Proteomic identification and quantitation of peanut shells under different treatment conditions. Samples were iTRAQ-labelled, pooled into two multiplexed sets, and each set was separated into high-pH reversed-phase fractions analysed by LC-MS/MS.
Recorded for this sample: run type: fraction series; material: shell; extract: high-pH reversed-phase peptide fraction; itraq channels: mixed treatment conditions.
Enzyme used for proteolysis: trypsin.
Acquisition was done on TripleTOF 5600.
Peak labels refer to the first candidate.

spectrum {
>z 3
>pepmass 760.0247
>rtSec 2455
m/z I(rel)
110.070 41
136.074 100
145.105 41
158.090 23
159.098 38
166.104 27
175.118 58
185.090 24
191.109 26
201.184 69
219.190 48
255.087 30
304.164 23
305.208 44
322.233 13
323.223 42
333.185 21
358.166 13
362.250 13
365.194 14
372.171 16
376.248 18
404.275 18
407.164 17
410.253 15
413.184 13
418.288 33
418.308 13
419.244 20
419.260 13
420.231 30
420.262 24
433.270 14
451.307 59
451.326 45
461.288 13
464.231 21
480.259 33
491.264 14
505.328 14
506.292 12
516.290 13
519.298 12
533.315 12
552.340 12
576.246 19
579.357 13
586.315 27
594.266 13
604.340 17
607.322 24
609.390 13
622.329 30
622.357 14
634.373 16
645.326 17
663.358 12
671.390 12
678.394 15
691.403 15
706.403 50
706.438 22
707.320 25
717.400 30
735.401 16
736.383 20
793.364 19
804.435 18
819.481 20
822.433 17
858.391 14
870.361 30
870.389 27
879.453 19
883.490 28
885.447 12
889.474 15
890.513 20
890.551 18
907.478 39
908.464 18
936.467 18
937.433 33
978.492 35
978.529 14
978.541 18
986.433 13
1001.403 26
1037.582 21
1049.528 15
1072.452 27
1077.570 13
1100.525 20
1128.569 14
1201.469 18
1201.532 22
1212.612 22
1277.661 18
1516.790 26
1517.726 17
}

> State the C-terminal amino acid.
Arginine, R.

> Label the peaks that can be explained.
175.118 y(1) +R; 333.185 y(3) +AS; 464.231 y(4) +M; 707.320 y(6) +NE; 870.389 y(7) +Y; 1001.403 y(8) +M; 1072.452 y(9) +A; 622.329 b(3) +[iTRAQ8plex]-DTT; 907.478 b(6) +LN[Deamidated]G; 978.492 b(7) +A; 1077.570 b(8) +V; 1277.661 b(10) +EA; 158.090 y(1)-NH3; 576.246 y(5)-NH3; 717.400 b(4)-H2O; 889.474 b(6)-H2O; 136.074 Imm-Y

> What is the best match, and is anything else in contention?
[iTRAQ8plex]-DTTLN[Deamidated]GAVEAMYNEMASR
Certainty: 98%
Next best: nothing close

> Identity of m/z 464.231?
Peak m/z 464.231 -> y(4): the last 4 residues (MASR), charge 1+.

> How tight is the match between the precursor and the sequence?
The computed m/z is 760.0259; the error is therefore -1.6 ppm.